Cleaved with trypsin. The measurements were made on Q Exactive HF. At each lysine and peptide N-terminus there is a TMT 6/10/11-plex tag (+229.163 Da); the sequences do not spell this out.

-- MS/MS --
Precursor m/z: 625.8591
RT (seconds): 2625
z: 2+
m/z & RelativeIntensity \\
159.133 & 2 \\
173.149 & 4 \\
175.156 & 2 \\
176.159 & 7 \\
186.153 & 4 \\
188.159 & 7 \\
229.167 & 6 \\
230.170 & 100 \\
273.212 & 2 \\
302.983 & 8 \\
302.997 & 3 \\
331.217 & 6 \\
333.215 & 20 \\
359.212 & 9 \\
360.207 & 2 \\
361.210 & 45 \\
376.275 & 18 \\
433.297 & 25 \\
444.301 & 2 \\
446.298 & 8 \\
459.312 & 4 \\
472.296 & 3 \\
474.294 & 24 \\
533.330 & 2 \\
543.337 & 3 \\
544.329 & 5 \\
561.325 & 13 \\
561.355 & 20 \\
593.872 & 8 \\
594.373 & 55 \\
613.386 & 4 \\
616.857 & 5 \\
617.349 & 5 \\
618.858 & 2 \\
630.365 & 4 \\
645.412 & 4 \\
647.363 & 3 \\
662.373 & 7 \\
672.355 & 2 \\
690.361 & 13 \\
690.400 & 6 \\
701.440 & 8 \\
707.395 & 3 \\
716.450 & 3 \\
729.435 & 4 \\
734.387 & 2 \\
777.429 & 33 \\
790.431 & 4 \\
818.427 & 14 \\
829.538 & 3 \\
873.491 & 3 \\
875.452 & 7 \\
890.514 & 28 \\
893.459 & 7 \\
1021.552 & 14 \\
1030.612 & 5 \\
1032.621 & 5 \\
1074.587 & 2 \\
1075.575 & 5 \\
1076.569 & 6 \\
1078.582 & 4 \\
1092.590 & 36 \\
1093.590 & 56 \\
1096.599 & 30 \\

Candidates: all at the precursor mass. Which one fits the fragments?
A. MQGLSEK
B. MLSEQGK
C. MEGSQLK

B

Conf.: confident, 99%
Assignments: 376.275 [y1] | 433.297 [y2] | 561.355 [y3] | 690.400 [y4] | 777.429 [y5] | 890.514 [y6] | 361.210 [b1] | 474.294 [b2] | 561.325 [b3] | 818.427 [b5] | 875.452 [b6] | 544.329 [y3-NH3] | 873.491 [y6-NH3] | 672.355 [b4-H2O] | 333.215 [a1] | 446.298 [a2] | 533.330 [a3] | 790.431 [a5] | 616.857 [precursor-H2O++] | 617.349 [precursor-NH3++] | 230.170 [tag ion]